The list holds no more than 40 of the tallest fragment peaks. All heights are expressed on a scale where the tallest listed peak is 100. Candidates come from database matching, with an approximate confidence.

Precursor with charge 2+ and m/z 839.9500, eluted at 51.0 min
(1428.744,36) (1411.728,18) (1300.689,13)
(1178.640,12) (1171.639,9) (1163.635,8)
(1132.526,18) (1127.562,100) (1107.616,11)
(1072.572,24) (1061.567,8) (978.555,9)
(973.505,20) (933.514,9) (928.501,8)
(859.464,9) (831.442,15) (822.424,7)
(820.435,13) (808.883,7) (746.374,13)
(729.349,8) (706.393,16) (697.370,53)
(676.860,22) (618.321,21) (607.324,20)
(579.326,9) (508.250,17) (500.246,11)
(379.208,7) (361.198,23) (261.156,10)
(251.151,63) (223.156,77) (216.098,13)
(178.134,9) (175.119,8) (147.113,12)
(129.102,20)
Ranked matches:
1. HIQEVVNLQTQQNK 99%
Share of listed intensity explained: 64%
Source protein: Serine/threonine-protein kinase WNK3 (WNK3, Q9BYP7)
Position in protein: 1544-1557
Precursor neutral mass: 1677.885 Da
Order taken from the database: H1-I2, T10-Q12
What each peak is: 129.102 -> y1-H2O | 147.113 -> y1 | 223.156 -> a2 | 251.151 -> b2 | 261.156 -> y2 | 361.198 -> b3-H2O | 379.208 -> b3 | 500.246 -> y4-NH3 | 508.250 -> b4 | 579.326 -> a5 | 607.324 -> b5 | 618.321 -> y5 | 706.393 -> b6 | 729.349 -> y6-NH3 | 746.374 -> y6 | 820.435 -> b7 | 831.442 -> precursor-NH3^2+ | 859.464 -> y7 | 933.514 -> b8 | 973.505 -> y8 | 1061.567 -> b9 | 1072.572 -> y9 | 1171.639 -> y10 | 1300.689 -> y11 | 1411.728 -> y12-NH3 | 1428.744 -> y12

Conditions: Biological source: Homo sapiens. Conditions of this sample: run type: fraction series; strain: HEK293; material: cells; dose: 250 µg peptide; fraction: 05. Proteolysis was carried out with trypsin. Frag. method: HCD.